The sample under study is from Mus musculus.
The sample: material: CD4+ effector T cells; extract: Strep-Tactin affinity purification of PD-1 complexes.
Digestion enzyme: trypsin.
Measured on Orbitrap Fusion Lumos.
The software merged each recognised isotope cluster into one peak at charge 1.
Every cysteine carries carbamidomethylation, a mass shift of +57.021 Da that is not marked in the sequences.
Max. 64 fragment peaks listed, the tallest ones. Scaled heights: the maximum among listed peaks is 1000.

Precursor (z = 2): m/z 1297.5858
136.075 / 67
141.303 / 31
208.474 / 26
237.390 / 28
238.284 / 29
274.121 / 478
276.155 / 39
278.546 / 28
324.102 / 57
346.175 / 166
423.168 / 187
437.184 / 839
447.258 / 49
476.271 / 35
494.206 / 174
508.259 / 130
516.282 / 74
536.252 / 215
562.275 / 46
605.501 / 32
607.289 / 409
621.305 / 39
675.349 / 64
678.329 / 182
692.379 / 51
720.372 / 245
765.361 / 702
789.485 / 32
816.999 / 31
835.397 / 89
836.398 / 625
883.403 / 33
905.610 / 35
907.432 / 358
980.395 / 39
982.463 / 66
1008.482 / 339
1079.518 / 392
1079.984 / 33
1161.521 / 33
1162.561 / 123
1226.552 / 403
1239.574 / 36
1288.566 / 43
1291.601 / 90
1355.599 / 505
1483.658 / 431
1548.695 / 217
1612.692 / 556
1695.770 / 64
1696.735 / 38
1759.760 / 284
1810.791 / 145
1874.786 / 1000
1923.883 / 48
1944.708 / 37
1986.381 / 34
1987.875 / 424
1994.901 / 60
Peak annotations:
276.16	y(2)
476.27	y(4)
678.33	y(6)
765.36	y(7)
836.40	y(8)
907.43	y(9)
1008.48	y(10)
1079.52	y(11)
1226.55	y(12)
1355.60	y(13)
1483.66	y(14)
1612.69	y(15)
1759.76	y(16)
1874.79	y(17)
1987.88	y(18)
274.12	b(2)
437.18	b(3)
536.25	b(4)
607.29	b(5)
720.37	b(6)
835.40	b(7)
982.46	b(8)
1239.57	b(10)
1162.56	y(12)-CH4SO
1291.60	y(13)-CH4SO
1548.70	y(15)-CH4SO
1695.77	y(16)-CH4SO
1810.79	y(17)-CH4SO
1923.88	y(18)-CH4SO
1994.90	y(19)-CH4SO
508.26	a(4)
692.38	a(6)
1288.57	p-H2O^2+
324.10	int(CY)
423.17	int(CYV)
447.26	int(YVAL)
494.21	int(CYVA)
136.08	imm. Y
Ranking:
* LCYVALDFEQEM[Oxidation]ATAASS[Formyl]SSLEK [toss-up]
* LCYVALDFEQEM[Oxidation]ATAASSS[Formyl]SLEK [toss-up]